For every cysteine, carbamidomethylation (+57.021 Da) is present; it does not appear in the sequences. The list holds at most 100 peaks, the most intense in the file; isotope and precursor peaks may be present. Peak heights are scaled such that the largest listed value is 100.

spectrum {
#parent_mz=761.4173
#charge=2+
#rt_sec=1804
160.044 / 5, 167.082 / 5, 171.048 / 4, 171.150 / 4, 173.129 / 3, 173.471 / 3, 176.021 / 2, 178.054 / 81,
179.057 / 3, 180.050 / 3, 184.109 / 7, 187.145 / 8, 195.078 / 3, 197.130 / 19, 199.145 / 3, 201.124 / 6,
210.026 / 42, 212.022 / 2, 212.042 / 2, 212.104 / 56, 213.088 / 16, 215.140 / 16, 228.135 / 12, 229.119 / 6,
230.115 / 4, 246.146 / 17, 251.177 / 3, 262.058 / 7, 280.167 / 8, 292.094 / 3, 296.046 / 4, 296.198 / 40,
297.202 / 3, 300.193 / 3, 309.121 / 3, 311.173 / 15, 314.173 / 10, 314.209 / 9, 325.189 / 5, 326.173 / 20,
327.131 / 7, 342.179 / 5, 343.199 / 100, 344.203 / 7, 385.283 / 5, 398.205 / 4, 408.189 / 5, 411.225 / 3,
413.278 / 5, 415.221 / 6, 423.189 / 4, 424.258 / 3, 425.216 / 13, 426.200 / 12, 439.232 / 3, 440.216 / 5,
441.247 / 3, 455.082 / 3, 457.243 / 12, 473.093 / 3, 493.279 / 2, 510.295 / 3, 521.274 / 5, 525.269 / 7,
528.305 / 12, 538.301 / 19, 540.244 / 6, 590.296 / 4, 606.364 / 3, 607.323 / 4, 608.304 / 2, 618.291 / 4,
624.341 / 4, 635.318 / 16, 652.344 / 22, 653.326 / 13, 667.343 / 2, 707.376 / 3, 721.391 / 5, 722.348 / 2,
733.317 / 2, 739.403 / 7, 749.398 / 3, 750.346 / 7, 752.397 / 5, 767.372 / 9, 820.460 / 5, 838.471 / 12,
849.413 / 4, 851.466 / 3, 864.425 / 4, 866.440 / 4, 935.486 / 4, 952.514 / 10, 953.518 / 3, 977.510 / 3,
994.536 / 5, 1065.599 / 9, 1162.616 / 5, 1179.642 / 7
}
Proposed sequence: ITVVDPNVNLNPNL
Probability: 99%
Mods: none
Formula: C67H112N18O22
Monoisotopic mass: 1520.8199 Da
Taxon: Kuenenia stuttgartiensis
Neutral mass: 1520.820 Da
Termini: one end was not made by the enzyme
Stretches of unproven order: I1-T2, P6-N7, N13-L14
Assigned peaks:
343.199 y3
296.198 b3-H2O
652.344 internal PNVNLN
326.173 y3-NH3
538.301 internal PNVNL
197.130 b2-H2O
246.146 y2
215.140 b2
311.173 internal PNV
425.216 internal PNVN
838.471 b8
426.200 internal VDPN
457.243 y4
228.135 y2-H2O
528.305 b5
952.514 b9
314.173 internal VVD
1065.599 b10
314.209 b3
187.145 a2
327.131 internal DPN
344.203 y3 13C
739.403 b7
1179.642 b11
415.221 internal TVVD
229.119 y2-NH3
994.536 y9
342.179 internal NLN
413.278 b4
385.283 a4
721.391 b7-H2O
1162.616 b11-NH3
820.460 b8-H2O
440.216 y4-NH3
325.189 y3-H2O
935.486 b9-NH3
439.232 y4-H2O
411.225 internal VVDP
977.510 y9-NH3
510.295 b5-H2O
441.247 internal NVNL
297.202 b3-H2O 13C
300.193 internal TVV
953.518 b9 13C
667.343 y6-NH3

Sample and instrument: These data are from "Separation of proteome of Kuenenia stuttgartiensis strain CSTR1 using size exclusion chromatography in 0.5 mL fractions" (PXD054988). Sample source (organism): Candidatus Kuenenia stuttgartensis. The sample: run type: fraction series; strain: CSTR1; material: cell extract; extract: size exclusion fraction F4 (0.5 mL); fraction: F4. The digesting enzyme was trypsin. Measured on Orbitrap Fusion (HCD).